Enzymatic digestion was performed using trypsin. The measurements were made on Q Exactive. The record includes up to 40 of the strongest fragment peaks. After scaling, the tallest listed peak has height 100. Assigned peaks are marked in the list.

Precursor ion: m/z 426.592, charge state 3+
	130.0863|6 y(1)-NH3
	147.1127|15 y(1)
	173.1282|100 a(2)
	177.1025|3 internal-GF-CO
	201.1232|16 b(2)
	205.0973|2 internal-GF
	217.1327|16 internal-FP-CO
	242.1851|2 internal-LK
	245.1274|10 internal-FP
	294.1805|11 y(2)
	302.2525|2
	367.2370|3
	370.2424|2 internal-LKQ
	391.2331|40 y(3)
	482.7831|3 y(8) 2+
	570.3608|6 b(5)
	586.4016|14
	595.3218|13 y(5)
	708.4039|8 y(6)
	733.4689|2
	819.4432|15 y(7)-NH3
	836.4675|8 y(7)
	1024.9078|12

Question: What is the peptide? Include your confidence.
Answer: SLLKQLGFPFK
Certainty: 0.99
Not ruled out: nothing close

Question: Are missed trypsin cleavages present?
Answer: No cut occurred after K4, so the count is 1.

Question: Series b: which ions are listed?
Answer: b2 and b5.

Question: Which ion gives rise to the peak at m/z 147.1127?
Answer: m/z 147.1127 is due to y(1), that is, the last residue (K), charge 1+.

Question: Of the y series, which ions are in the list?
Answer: y1, y2, y3, y5, y6, y7 and y8.